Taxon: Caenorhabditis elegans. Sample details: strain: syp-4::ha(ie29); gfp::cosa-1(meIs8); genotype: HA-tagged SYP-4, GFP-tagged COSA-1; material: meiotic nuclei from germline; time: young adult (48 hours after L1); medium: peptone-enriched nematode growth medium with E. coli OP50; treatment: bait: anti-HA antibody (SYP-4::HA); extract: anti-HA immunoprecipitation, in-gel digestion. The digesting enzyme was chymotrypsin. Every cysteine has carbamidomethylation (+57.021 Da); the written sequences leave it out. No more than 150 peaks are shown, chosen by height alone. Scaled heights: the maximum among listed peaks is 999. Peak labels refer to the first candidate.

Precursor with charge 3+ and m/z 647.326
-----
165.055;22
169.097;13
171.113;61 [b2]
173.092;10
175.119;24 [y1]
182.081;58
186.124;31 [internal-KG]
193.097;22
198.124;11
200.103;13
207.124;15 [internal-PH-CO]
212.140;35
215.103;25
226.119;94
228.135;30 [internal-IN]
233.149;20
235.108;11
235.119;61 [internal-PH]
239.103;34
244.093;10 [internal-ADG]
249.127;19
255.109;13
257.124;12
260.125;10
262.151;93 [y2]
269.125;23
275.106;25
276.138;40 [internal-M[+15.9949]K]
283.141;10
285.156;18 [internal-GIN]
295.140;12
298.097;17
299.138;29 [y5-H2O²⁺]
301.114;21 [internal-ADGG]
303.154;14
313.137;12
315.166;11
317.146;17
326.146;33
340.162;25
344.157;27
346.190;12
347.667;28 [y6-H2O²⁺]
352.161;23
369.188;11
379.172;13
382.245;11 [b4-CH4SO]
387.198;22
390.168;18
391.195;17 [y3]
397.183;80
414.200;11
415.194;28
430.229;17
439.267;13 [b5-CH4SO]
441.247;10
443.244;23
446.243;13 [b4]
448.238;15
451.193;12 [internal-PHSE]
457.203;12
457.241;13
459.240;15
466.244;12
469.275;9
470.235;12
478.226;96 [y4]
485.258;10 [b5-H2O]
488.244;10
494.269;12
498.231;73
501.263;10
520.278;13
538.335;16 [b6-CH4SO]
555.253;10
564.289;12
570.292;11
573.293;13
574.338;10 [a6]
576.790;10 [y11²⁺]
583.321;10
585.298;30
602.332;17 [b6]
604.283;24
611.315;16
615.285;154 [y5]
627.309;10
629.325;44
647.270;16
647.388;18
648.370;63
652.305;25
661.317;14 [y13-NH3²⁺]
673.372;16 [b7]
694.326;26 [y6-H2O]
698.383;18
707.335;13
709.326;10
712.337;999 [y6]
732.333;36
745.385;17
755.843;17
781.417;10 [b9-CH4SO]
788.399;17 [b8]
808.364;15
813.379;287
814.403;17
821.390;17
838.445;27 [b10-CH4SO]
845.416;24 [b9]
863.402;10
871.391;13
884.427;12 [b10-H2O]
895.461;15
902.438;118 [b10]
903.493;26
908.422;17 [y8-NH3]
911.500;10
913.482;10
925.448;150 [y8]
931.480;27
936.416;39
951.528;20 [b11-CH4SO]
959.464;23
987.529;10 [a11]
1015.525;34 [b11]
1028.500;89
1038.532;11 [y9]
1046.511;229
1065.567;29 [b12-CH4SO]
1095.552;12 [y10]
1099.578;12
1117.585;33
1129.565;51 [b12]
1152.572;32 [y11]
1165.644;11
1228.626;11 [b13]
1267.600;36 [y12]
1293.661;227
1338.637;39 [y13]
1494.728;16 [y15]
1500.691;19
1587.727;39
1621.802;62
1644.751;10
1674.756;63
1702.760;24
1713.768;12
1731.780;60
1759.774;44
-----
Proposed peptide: AVM[+15.9949]KGVADGGINVPHSESR - 0.99
Formula: C80H134N26O28S
Theoretical neutral mass: 1938.9582 Da
Explained intensity: 46%
Cleavages seen: 15 of 18
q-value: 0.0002